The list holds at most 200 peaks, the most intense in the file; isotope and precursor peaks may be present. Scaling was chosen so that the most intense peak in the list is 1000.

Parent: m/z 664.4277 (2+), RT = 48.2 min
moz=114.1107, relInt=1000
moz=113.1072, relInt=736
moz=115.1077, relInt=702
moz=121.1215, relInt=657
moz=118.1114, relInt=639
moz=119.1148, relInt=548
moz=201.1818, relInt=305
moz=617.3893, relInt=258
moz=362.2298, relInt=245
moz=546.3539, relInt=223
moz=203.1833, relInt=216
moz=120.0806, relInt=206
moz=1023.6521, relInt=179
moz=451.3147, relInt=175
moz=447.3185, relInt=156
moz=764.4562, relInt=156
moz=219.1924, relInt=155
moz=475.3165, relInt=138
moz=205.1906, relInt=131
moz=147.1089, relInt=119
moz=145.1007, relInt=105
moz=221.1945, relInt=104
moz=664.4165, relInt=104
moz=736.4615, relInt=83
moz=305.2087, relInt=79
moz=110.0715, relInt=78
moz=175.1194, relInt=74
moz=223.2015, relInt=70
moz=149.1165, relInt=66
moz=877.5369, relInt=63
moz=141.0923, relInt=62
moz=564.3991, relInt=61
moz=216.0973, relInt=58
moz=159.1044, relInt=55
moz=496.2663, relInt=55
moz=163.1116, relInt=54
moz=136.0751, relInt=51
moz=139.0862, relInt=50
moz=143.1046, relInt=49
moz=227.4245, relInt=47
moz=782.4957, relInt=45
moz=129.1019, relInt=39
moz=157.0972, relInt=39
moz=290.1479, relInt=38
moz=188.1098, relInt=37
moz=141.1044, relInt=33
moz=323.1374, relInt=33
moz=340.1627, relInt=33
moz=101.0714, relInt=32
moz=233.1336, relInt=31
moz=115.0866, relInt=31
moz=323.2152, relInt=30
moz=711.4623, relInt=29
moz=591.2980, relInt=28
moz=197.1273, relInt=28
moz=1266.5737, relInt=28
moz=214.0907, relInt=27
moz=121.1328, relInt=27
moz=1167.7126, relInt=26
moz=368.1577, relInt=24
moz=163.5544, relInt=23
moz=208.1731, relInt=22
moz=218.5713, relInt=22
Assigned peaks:
y1+ 451.3147
y2+ 564.3991
y3+ 711.4623
y4+ 782.4957
b1+ 362.2298
b2+ 475.3165
b3+ 546.3539
b4+ 617.3893
b5+ 764.4562
b6+ 877.5369
a2+ 447.3185
a5+ 736.4615
internal-AAF 290.1479
tag ion 305.2087
reporter 113.1072
reporter 114.1107
reporter 115.1077
reporter 118.1114
reporter 119.1148
reporter 121.1215
Peptide call: (itraq8)-GLAAFLK(itraq8) (99%)
Elemental formula: C49[13C]14H106N14[15N]2O14 | Precursor mass error: -5.7 ppm | Backbone bonds with an ion: 6 of 6 | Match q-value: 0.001 | From protein: Splicing factor 3B subunit 1 (SF3B1, A0A452EPL1) | Protein positions: 742-748

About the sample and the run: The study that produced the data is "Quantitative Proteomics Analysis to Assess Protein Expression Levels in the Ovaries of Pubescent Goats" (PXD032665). The sample was obtained from Capra hircus. Conditions of this sample: strain: Anhui white goat; material: ovary; itraq mix: prepubertal and pubertal ovaries. The digest was prepared with trypsin. MS used: Q Exactive HF.